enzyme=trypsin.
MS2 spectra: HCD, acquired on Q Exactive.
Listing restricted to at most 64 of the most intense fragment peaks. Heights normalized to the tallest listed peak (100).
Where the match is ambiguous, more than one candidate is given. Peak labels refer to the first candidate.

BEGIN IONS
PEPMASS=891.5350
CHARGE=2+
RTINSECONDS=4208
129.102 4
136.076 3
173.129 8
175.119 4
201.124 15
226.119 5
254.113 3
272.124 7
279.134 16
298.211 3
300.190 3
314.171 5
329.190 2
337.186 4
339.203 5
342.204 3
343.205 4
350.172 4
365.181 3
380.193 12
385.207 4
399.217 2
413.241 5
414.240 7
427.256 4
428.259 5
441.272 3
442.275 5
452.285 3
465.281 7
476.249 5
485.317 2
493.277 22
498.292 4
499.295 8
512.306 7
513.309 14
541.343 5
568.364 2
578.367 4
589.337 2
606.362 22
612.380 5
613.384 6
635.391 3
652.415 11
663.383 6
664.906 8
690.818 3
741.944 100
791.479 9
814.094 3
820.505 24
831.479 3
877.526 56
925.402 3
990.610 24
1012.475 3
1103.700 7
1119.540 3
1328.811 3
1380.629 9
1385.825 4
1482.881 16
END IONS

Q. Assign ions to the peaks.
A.
y1	175.119
y6	652.415
y8	820.505
y9	877.526
y10	990.610
y11	1103.700
y13	1328.811
y13^2	664.906
y14	1385.825
y15	1482.881
y15^2	741.944
y16^2	791.479
b2	201.124
b3	300.190
y6-17	635.391
a2	173.129
internal-PQ	226.119
internal-PQL	339.203
internal-PGPQ	380.193
internal-PQLI	452.285
internal-PGPQL	493.277
internal-PGPQLI	606.362

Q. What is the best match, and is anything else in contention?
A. SLVPGPQLIGPAPPVLAR, 0.99

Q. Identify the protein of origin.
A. Larval cuticle protein A2B (PSYICH_LOCUS9737, A0A9P0D0L5), residues 23 to 40.

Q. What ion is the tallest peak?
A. m/z 741.944 is y15^2: the last 15 residues (PGPQLIGPAPPVLAR), charge 2+.

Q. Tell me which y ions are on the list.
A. y1, y6, y8, y9, y10, y11, y13, y14, y15 and y16.